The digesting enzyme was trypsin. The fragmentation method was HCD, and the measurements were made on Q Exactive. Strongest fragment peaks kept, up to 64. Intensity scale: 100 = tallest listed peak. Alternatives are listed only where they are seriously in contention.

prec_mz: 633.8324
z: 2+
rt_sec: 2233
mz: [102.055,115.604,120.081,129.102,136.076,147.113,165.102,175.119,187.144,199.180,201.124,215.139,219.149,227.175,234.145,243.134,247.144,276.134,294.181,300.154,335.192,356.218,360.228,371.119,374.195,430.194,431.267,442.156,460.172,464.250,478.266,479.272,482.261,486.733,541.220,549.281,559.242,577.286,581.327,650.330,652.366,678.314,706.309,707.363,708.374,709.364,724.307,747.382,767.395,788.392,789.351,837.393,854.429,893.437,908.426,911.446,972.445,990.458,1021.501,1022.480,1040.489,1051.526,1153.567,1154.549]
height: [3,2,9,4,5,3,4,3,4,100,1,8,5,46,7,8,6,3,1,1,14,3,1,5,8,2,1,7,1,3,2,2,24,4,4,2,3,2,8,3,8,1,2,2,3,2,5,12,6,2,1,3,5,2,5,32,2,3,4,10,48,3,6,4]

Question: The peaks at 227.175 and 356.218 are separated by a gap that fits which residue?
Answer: The spacing comes out at 129.043. That corresponds to glutamate (E), residue mass 129.043.

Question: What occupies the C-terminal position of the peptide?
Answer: That is lysine (K).

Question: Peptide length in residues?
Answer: It has 12 residues.

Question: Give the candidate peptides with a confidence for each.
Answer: LLEGSDAVFTSK
P(correct): 99%

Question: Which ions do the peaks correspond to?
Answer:
147.113  y1 +K
234.145  y2 +S
335.192  y3 +T
482.261  y4 +F
581.327  y5 +V
652.366  y6 +A
767.395  y7 +D
854.429  y8 +S
911.446  y9 +G
1040.489  y10 +E
1153.567  y11 +L
577.286  y11++
227.175  b2 +LL
356.218  b3 +E
129.102  y1-H2O
464.250  y4-H2O
837.393  y8-NH3
893.437  y9-H2O
1022.480  y10-H2O
199.180  a2
215.139  int(LE-CO)
219.149  int(VF-CO)
243.134  int(LE)
247.144  int(VF)
300.154  int(LEG)
102.055  imm. E
120.081  imm. F

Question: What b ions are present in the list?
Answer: b2 and b3.

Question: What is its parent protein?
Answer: Titin (PSYICH_LOCUS13344, A0A9P0D1M7), residues 241 to 252.

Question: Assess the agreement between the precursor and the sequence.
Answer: Expected m/z 633.8324; deviation -0.1 ppm.